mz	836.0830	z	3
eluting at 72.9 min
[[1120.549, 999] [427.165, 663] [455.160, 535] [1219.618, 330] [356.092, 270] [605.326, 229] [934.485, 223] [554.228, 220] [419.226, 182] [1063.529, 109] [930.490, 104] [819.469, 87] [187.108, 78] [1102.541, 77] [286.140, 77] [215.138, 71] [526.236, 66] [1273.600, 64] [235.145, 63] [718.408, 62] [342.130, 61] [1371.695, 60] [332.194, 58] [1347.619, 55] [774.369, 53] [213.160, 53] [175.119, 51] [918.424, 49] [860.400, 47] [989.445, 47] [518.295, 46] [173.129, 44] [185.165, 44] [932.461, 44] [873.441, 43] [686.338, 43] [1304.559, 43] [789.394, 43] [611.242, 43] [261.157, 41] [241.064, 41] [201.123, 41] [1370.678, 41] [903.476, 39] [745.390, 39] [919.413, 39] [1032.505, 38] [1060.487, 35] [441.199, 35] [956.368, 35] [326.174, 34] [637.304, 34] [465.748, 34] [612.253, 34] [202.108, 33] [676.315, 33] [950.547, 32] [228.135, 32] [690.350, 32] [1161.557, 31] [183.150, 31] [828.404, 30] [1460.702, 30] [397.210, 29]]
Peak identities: y2 261.157 | y7 745.390 | y8 860.400 | y9 989.445 | y10 1060.487 | y12 1304.559 | b2 201.123 | a2 173.129
Peptide matches:
#1 SLLKELGFTNVDEAEDGQDALNK, probability 90%
Mods: none; Formula: C107H172N28O41; Share of listed intensity explained: 5%; Cleavages seen: 7 of 22

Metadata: The proteins had been digested by trypsin. Mass spectrometer Q Exactive HF-X, fragmentation HCD.